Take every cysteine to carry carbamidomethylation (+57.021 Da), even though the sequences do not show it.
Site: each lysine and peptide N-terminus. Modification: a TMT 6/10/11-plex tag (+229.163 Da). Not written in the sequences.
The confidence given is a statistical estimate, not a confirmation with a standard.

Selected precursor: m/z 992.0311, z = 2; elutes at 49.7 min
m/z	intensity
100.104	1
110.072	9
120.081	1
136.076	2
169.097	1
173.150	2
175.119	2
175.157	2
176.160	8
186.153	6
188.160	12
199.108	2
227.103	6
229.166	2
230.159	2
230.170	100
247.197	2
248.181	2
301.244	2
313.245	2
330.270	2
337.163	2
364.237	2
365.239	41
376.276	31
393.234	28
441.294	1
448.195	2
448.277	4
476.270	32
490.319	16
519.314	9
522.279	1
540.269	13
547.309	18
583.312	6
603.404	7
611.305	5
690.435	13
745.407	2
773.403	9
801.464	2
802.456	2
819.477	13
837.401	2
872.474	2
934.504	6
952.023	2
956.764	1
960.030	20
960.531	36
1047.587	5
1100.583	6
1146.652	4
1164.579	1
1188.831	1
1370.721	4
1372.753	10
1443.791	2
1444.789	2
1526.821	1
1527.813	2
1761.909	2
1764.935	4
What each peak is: 376.276 y1, 490.319 y2, 603.404 y3, 690.435 y4, 819.477 y5, 934.504 y6, 1047.587 y7, 1146.652 y8, 1372.753 y10, 1443.791 y11, 393.234 b1, 540.269 b2, 611.305 b3, 837.401 b5, 1164.579 b8, 801.464 y5-H2O, 802.456 y5-NH3, 1526.821 y12-CH4SO, 476.270 b2-CH4SO, 547.309 b3-CH4SO, 773.403 b5-CH4SO, 872.474 b6-CH4SO, 1100.583 b8-CH4SO, 365.239 a1, 583.312 a3, 960.030 p-CH4SO(2+), 136.076 imm. Y, 230.170 whole tag, 960.531 p-CH4SO(2+) 13C, 1444.789 y11 13C, 1527.813 y12-CH4SO 13C
Likeliest peptide: YM(+15.99)APEVLDESLNK, probability 0.99
PTMs: oxidation on M2
Monoisotopic mass: 1982.0436 Da
Precursor mass error: +2.0 ppm
Intensity explained: 81%
Bonds covered: 11 of 12
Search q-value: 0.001
Residues the ladder does not order: P4-E5

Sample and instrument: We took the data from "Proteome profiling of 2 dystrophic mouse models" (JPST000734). The sample under study is from Mus musculus. Recorded for this sample: strain: C57BL/6 background; material: tibialis anterior muscle; health: mixed: healthy and Duchenne muscular dystrophy models; time: 16 weeks of age; multiplexed genotypes: wild type, mdx, mdx52 (3 mice each); fraction: IEF fraction 26. The protein sample was treated with trypsin for digestion. The peptide ions were fragmented by HCD; the mass spectrometer was Q Exactive.